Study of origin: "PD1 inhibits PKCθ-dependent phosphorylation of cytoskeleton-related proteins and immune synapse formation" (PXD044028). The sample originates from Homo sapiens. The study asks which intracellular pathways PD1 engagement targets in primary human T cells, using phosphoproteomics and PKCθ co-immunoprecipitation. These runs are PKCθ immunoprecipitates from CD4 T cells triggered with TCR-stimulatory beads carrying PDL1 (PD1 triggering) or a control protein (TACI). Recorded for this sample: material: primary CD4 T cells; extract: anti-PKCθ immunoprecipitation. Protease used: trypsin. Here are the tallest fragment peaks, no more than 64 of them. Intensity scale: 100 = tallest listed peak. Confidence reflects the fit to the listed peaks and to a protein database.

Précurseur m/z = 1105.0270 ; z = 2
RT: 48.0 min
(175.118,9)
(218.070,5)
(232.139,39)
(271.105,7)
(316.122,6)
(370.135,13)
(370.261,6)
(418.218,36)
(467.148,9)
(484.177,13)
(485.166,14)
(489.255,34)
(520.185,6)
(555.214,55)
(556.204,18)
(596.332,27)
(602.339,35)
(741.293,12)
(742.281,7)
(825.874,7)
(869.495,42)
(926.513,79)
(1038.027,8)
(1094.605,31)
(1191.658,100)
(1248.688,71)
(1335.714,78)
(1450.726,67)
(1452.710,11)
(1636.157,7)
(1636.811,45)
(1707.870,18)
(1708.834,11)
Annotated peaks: y1 175.118; y2 232.139; y3 418.218; y4 489.255; y5 602.339; y8 869.495; y9 926.513; y11 1094.605; y12 1191.658; y12^2+ 596.332; y13 1248.688; y14 1335.714; y15 1450.726; y16 1636.811; y17 1707.870; b5-H2O 370.135; b6-H2O 484.177; b6-NH3 485.166; b7-H2O 555.214; b7-NH3 556.204; b8-H2O 741.293; b8-NH3 742.281; int SGGN 316.122
ID: EGSGGNAWDSGPPAGPGILAWGR
Assignment confidence: almost certain, 99%
Precursor error: +2.1 ppm
Intensity explained: 92%
Bond coverage: 14 of 22
Protein: Trinucleotide repeat-containing gene 6C protein (TNRC6C, Q9HCJ0)
Protein's organism: Homo sapiens
Neutral mass: 2208.039 Da
Order not fixed by the main ion series: E1-N6, P13-A14, P16-I18